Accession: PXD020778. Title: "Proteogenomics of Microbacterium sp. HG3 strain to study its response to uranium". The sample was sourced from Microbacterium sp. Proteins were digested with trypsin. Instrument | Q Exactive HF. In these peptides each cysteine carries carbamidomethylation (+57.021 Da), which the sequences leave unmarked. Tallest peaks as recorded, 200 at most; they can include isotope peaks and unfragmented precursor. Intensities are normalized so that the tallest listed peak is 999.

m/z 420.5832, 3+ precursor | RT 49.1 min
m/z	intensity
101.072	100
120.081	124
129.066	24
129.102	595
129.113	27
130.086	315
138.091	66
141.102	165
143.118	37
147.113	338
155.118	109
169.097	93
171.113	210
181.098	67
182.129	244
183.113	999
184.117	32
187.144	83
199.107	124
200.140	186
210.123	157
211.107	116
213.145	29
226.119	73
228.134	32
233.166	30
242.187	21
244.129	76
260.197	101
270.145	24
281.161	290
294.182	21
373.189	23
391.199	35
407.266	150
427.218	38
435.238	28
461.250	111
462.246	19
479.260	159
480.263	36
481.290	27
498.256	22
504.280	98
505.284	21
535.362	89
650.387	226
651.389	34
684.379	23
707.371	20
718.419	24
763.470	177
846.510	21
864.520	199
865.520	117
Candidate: QVAPTLDKFLK
Chance of being right: 99%
Alternative assignments: nothing close
Mods: none | Molecular formula: C59H98N14O16 | Theoretical neutral mass: 1258.7285 Da | Error: -0.6 ppm | Intensity explained: 70% | Order taken from the database: Q1-V2
Fragment annotation: 101.072 a_1+, 120.081 imm(F), 129.102 y_1-H2O+, 130.086 y_1-NH3+, 141.102 internal AP-CO, 143.118 internal VA-CO, 147.113 y_1+, 169.097 internal AP, 171.113 internal VA, 181.098 internal PT-H2O, 199.107 internal PT, 200.140 a_2+, 210.123 b_2-H2O+, 211.107 b_2-NH3+, 228.134 b_2+, 242.187 y_2-H2O+, 244.129 internal DK, 260.197 y_2+, 270.145 internal APT, 281.161 b_3-H2O+, 391.199 internal DKF, 407.266 y_3+, 427.218 internal PTLD, 479.260 b_5-H2O+, 480.263 b_5-H2O+ iso1, 481.290 y_8++, 504.280 internal LDKF, 505.284 internal LDKF iso1, 535.362 y_4+, 650.387 y_5+, 651.389 y_5+ iso1, 707.371 b_7-H2O+, 763.470 y_6+, 846.510 y_7-H2O+, 864.520 y_7+, 865.520 y_7+ iso1